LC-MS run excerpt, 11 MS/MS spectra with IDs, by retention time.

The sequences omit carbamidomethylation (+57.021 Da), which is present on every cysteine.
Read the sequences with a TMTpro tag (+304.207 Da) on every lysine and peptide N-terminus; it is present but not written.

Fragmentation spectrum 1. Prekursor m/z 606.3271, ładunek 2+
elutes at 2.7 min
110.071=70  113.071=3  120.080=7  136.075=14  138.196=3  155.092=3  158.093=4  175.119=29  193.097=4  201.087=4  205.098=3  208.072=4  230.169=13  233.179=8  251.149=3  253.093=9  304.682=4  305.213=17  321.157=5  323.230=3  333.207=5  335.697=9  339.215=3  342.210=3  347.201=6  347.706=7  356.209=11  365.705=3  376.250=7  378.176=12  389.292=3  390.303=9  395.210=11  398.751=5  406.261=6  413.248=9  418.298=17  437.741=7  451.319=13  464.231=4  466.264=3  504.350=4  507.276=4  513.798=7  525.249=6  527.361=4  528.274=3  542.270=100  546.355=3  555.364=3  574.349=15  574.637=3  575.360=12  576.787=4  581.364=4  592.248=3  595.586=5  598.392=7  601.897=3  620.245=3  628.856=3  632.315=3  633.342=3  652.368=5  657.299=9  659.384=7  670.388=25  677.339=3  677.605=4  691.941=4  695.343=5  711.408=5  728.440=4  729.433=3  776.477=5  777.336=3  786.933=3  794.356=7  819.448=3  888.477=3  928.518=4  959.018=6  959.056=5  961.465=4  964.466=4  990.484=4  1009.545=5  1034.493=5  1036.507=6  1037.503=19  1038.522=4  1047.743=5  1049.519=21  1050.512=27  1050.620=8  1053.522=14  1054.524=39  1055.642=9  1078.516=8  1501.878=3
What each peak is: 110.071: immonium H | 120.080: immonium F | 136.075: immonium Y | 158.093: y1-17 | 175.119: y1 | 305.213: intact tag | 321.157: y2-17 | 378.176: y3-17 | 390.303: a1 | 395.210: y3 | 418.298: b1 | 437.741: b5^2 | 525.249: y4-17 | 527.361: a2 | 542.270: y4 | 555.364: b2 | 652.368: b3-18 | 657.299: y5 | 670.388: b3 | 777.336: y6-17 | 794.356: y6
Proposed peptide: LHDFGYR - very strong, 99%
Cleavages seen: 6 of 6; Protein's organism: Homo sapiens

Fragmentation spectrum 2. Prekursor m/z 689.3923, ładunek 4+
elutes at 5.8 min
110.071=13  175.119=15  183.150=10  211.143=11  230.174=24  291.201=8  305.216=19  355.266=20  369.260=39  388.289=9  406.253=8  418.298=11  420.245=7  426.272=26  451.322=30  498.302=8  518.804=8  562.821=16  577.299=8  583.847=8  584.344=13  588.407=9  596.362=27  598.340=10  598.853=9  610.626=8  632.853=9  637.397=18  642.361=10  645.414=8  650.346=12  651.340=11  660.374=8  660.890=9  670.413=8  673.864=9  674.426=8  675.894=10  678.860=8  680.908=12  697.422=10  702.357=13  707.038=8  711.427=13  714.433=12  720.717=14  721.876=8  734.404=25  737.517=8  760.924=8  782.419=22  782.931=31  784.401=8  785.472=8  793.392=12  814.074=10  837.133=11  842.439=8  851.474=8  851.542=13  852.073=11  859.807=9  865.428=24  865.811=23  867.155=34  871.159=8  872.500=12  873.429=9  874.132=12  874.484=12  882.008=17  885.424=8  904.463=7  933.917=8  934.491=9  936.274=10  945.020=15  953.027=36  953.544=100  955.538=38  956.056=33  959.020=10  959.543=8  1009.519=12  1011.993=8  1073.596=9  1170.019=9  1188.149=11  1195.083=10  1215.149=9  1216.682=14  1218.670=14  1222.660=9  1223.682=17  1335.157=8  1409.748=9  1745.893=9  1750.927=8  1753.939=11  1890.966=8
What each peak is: 175.119: y1 | 305.216: intact tag | 369.260: b1^2 | 426.272: y4^2 | 583.847: y7^2 | 596.362: b5^2 | 632.853: y8-17^2 | 737.517: b1 | 782.419: y11^2 | 851.542: y4 | 904.463: y13^2 | 1009.519: y15^2
Proposed peptide: KPIEDPANDTVDFPKR - strong, 90%
Cleavages seen: 6 of 15; Protein's organism: Homo sapiens

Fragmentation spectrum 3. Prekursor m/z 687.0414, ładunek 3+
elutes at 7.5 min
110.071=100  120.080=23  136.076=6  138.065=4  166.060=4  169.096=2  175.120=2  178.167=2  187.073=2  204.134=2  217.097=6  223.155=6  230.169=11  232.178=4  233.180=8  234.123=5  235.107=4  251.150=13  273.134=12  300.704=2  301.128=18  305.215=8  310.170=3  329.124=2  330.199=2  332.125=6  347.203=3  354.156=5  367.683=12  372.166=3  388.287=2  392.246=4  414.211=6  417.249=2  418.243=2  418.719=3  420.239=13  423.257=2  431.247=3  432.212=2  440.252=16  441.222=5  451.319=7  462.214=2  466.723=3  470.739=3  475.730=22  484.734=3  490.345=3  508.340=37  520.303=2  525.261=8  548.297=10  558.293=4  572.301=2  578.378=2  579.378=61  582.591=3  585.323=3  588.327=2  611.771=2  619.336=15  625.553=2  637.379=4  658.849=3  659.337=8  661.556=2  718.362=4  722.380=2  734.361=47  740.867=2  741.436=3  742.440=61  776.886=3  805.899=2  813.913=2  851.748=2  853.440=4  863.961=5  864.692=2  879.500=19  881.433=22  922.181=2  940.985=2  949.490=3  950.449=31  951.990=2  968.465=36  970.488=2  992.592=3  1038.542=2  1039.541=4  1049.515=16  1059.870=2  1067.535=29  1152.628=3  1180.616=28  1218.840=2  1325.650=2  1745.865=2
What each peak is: 110.071: immonium H | 120.080: immonium F | 136.076: immonium Y | 187.073: int. AD | 217.097: int. FS-18 | 223.155: int. LH-28 | 235.107: int. FS | 251.150: int. LH | 273.134: int. HY-28 | 301.128: int. HY | 305.215: intact tag | 372.166: int. HYA | 392.246: a1 | 414.211: int. LHY | 420.239: b1 | 440.252: y5^2 | 451.319: y1 | 508.340: y2 | 520.303: a2 | 548.297: b2 | 579.378: y3 | 619.336: b3 | 659.337: b9^2 | 734.361: b4 | 740.867: b10^2 | 742.440: y4 | 853.440: a5 | 879.500: y5 | 881.433: b5 | 950.449: b6-18 | 968.465: b6 | 992.592: y6 | 1039.541: a7 | 1049.515: b7-18 | 1067.535: b7 | 1152.628: a8 | 1180.616: b8
Proposed peptide: DQADFSVLHYAGK - very strong, 99%
Cleavages seen: 12 of 12; Protein's organism: Homo sapiens

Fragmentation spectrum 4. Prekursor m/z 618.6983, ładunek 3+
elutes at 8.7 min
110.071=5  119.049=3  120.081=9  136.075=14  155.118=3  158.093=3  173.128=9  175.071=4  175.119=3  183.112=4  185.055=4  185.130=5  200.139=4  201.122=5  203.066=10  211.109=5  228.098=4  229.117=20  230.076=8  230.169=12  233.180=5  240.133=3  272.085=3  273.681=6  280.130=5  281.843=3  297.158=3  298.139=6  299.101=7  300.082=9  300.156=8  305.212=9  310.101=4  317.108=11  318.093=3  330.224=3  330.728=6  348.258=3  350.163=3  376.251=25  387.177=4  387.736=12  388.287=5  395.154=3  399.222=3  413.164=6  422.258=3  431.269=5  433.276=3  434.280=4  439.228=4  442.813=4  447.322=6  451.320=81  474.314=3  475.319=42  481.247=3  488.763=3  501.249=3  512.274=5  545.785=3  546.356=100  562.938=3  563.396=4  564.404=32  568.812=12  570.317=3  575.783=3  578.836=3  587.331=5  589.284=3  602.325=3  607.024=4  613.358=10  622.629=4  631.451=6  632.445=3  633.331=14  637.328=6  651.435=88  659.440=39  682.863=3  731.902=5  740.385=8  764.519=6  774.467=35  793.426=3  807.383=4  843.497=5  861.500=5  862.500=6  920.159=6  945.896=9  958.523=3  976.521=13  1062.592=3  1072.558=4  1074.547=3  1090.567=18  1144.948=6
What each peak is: 173.128: int. IS-28 | 175.071: int. DS-28 | 183.112: int. IS-18 | 185.055: int. DS-18 | 201.122: int. IS | 203.066: int. DS | 229.117: int. LD | 230.076: int. DN | 299.101: int. SDN-18 | 300.082: int. DSD-18 | 300.156: int. ALD | 305.212: intact tag | 317.108: int. SDN | 318.093: int. DSD | 348.258: a1 | 376.251: b1 | 399.222: int. VALD | 431.269: y5-17^2 | 447.322: a2 | 451.320: y1 | 475.319: b2 | 546.356: b3 | 564.404: y2 | 651.435: y3 | 659.440: b4 | 764.519: y4 | 774.467: b5 | 861.500: b6 | 958.523: b7-18 | 976.521: b7 | 1072.558: b8-18 | 1090.567: b8
Proposed peptide: AVALDSDNISLK - very strong, 99%
Cleavages seen: 11 of 11; Protein's organism: Homo sapiens

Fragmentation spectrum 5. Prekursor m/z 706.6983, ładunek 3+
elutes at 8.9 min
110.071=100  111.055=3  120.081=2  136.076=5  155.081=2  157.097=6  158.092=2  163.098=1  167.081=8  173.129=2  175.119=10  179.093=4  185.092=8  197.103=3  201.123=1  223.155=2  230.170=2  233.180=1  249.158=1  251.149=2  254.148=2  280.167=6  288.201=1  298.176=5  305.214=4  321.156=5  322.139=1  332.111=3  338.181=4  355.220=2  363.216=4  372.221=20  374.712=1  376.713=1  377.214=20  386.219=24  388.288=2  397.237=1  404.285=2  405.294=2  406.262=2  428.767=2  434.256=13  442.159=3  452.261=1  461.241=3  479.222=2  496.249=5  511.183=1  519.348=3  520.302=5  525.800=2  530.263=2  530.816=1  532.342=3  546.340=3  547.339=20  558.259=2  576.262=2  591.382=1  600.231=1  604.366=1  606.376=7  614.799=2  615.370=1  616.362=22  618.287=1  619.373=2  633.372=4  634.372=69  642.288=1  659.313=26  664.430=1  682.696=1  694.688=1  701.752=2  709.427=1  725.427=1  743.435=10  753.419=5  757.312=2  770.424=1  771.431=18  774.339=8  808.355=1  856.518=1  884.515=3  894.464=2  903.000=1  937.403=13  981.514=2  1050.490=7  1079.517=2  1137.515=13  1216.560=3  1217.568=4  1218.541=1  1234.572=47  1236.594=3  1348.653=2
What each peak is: 110.071: immonium H | 136.076: immonium Y | 157.097: int. PS-28 | 158.092: y1-17 | 167.081: int. PS-18 | 173.129: int. LS-28 | 175.119: y1 | 185.092: int. PS | 201.123: int. LS | 223.155: int. HL-28 | 251.149: int. HL | 280.167: int. LPS-18 | 298.176: int. LPS | 305.214: intact tag | 321.156: y2-17 | 322.139: int. YSA | 338.181: y2 | 377.214: b4-18^2 | 386.219: b4^2 | 406.262: a1 | 434.256: b1 | 442.159: int. YDY | 461.241: int. PSLY | 479.222: y4-17 | 496.249: y4 | 519.348: a2 | 525.800: b7-18^2 | 547.339: b2 | 576.262: int. PSLYD | 606.376: a3 | 616.362: b3-18 | 634.372: b3 | 642.288: y5-17 | 659.313: y5 | 743.435: a4 | 753.419: b4-18 | 757.312: y6-17 | 771.431: b4 | 774.339: y6 | 856.518: a5 | 884.515: b5 | 937.403: y7 | 1050.490: y8 | 1137.515: y9 | 1216.560: y10-18 | 1217.568: y10-18 iso1 | 1234.572: y10
Proposed peptide: ELSHLPSLYDYSAYR - very strong, 99%
Cleavages seen: 13 of 14; Protein's organism: Homo sapiens

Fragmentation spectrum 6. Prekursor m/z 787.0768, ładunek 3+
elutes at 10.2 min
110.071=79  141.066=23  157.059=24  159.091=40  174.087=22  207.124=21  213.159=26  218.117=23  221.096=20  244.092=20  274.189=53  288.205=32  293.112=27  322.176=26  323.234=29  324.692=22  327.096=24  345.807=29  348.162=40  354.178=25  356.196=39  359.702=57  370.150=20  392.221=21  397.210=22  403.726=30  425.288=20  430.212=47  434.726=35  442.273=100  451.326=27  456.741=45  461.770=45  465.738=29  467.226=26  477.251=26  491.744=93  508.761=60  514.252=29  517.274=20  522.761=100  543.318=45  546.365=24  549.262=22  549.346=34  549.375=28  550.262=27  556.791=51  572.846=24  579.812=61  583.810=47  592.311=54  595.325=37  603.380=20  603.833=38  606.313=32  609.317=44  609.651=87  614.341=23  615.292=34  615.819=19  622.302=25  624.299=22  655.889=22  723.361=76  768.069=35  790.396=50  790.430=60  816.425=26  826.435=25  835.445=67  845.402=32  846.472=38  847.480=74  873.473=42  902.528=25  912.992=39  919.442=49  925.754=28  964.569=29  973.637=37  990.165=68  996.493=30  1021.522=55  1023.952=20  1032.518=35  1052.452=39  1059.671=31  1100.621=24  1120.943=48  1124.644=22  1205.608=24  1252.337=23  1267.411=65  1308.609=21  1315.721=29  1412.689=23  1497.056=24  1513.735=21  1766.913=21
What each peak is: 110.071: immonium H | 159.091: immonium W | 274.189: y2 | 356.196: b3-18^2 | 442.273: b1 | 456.741: b5-18^2 | 465.738: b5^2 | 514.252: b6-17^2 | 517.274: y4 | 522.761: b6^2 | 543.318: b2 | 606.313: b8-17^2 | 790.396: y6 | 816.425: b4 | 919.442: y7 | 1032.518: y8 | 1315.721: y11
Proposed peptide: HTWSNNLAVLECLQDVR - very strong, 99%
Cleavages seen: 10 of 16; Protein's organism: Homo sapiens

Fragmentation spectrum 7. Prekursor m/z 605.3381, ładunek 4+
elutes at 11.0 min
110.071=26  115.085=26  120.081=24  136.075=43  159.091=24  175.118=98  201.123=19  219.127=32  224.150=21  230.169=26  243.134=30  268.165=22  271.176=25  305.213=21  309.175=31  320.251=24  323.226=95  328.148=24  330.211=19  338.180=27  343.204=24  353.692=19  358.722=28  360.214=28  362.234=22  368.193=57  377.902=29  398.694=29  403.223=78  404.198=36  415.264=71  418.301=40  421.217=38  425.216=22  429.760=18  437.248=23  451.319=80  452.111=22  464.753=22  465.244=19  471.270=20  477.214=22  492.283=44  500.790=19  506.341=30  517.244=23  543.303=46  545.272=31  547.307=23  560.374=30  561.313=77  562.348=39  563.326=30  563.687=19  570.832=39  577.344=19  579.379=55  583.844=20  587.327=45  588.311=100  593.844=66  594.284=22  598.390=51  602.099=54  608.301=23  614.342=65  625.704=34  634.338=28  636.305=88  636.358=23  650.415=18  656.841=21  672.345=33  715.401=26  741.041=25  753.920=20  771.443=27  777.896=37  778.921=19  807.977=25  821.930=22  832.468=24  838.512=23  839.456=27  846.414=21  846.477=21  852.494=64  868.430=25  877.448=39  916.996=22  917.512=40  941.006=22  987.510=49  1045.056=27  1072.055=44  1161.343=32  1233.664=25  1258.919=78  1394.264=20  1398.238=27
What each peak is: 110.071: immonium H | 305.213: intact tag | 415.264: y4^2 | 437.248: a1 | 451.319: y1 | 465.244: b1 | 471.270: y5-17^2 | 562.348: y2-17 | 579.379: y2 | 593.844: y7^2 | 636.305: b3 | 771.443: y10^2 | 877.448: b6
Proposed peptide: CGNVAAILELDEHLQK - strong, 90%
Cleavages seen: 7 of 15; Protein's organism: Homo sapiens

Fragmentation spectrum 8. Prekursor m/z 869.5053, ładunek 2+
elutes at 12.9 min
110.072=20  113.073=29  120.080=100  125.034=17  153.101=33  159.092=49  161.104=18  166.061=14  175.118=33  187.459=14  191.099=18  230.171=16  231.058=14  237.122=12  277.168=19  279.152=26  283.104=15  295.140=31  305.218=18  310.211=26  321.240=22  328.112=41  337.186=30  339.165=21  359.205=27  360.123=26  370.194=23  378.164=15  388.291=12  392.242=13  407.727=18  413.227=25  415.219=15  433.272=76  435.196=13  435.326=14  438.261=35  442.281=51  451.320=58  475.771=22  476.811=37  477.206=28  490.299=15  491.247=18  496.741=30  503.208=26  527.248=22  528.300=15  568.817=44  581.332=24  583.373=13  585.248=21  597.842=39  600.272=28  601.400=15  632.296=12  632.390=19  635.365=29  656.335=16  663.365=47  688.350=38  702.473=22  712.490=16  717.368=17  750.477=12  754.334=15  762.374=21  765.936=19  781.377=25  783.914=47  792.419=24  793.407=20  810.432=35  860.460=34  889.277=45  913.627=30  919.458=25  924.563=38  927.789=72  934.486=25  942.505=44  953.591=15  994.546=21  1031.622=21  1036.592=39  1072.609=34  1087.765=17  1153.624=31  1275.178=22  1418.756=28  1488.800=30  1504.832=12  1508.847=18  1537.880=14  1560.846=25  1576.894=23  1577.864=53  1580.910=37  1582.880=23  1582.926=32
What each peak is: 120.080: immonium F | 175.118: y1 | 433.272: b1 | 635.365: a3 | 663.365: b3 | 792.419: b4-18 | 793.407: b4-17 | 810.432: b4 | 1036.592: b6
Proposed peptide: QTEFIITAEILR - strong, 90%
Cleavages seen: 5 of 11; Protein's organism: Homo sapiens

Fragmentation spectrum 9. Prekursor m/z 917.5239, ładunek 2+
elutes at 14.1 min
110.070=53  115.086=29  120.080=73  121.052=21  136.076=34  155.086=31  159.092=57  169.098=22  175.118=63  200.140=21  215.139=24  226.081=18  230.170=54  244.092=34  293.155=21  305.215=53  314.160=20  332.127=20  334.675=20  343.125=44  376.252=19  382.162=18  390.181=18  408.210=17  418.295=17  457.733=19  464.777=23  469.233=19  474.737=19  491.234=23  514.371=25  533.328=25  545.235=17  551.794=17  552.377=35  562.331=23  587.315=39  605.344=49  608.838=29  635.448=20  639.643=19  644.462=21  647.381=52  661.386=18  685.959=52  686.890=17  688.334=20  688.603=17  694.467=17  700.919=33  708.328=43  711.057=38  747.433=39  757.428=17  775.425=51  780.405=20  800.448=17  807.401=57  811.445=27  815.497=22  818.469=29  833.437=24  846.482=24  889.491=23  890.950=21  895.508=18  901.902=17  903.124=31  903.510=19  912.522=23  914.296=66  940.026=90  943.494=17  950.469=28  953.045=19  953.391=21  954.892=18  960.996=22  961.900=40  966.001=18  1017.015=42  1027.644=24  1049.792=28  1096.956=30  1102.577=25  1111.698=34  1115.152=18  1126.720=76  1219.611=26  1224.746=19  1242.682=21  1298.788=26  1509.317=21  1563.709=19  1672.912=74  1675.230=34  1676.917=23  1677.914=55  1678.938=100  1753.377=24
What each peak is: 175.118: y1 | 305.215: intact tag | 376.252: b1 | 514.371: y4 | 708.328: b4 | 807.401: b5 | 815.497: y7 | 1027.644: y9 | 1102.577: b8-18 | 1126.720: y10 | 1298.788: y12
Proposed peptide: ACGDVLVTAELILR - strong, 90%
Cleavages seen: 7 of 13; Protein's organism: Homo sapiens

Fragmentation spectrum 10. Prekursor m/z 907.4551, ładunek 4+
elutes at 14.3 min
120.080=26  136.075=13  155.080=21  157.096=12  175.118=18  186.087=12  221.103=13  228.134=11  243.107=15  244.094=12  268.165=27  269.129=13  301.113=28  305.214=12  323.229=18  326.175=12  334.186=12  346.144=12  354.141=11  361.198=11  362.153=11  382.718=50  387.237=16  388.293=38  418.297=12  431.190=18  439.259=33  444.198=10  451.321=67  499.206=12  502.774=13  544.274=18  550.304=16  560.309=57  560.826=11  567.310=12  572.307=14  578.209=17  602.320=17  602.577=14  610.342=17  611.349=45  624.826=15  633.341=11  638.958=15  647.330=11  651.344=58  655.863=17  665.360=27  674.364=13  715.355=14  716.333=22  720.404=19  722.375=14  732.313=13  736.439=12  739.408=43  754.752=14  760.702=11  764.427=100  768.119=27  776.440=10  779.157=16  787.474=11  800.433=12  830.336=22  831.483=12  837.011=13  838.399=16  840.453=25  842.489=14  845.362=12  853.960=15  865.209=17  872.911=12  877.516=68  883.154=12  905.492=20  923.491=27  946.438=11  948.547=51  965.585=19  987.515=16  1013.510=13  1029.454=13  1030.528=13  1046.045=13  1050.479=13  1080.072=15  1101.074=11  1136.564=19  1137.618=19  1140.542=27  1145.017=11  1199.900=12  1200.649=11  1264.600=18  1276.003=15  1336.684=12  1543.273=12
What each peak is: 120.080: immonium F | 136.075: immonium Y | 243.107: int. ANG | 268.165: int. PGL | 301.113: int. NGE | 305.214: intact tag | 451.321: y1 | 544.274: int. PGLFE | 611.349: y2 | 651.344: b3 | 722.375: y3-17 | 739.408: y3 | 764.427: b4 | 840.453: y4 | 877.516: b5 | 923.491: y5-64 | 948.547: b6 | 1137.618: y7-64 | 1140.542: y17^2
Proposed peptide: MNTLLANGEVPGLFEGDEYATLM(ox)TQCK - strong, 90%
Cleavages seen: 9 of 26; Protein's organism: Homo sapiens

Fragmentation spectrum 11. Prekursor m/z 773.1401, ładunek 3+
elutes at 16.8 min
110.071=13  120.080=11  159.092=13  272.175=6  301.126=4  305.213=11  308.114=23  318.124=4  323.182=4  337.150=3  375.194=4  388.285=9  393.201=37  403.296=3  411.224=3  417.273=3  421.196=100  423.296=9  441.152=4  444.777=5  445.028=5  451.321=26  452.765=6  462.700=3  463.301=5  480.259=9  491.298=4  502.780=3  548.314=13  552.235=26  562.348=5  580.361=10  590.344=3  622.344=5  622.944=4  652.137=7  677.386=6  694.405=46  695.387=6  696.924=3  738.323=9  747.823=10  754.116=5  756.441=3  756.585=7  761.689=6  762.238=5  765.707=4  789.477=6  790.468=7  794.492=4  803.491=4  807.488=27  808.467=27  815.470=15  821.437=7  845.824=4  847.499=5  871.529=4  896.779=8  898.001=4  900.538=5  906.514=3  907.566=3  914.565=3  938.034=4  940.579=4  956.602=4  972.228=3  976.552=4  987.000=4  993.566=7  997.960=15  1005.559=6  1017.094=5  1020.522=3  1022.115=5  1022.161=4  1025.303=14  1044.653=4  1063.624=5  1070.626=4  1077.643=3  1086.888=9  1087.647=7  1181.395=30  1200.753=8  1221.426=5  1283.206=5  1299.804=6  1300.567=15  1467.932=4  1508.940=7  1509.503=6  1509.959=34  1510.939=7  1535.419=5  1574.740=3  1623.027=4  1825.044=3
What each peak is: 120.080: immonium F | 159.092: immonium W | 305.213: intact tag | 463.301: a1 | 491.298: b1 | 548.314: b2 | 677.386: b3-18 | 695.387: b3 | 790.468: b4-18 | 794.492: y4-17 | 803.491: y11-17^2 | 808.467: b4 | 907.566: y5-17 | 1063.624: b13-17^2 | 1070.626: y6-17 | 1087.647: y6 | 1200.753: y7 | 1299.804: y8 | 1509.959: y10 | 1623.027: y11
Proposed peptide: WGFIPLVIYLGFKR - very strong, 99%
Cleavages seen: 7 of 13; Protein's organism: Homo sapiens

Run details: The specimen is from Homo sapiens. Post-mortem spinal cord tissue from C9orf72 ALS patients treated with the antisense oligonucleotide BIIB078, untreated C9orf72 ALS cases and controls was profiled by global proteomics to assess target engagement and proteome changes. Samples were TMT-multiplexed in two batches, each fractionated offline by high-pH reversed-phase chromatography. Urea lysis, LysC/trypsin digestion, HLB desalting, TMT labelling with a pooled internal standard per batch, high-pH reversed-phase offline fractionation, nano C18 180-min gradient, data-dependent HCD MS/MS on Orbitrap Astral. Experimental condition: run type: fraction series; material: spinal cord tissue; extract: high-pH reversed-phase peptide fraction; fraction: 87. Proteolysis was carried out with trypsin. Fragment spectra were generated by HCD and measured on Orbitrap Astral.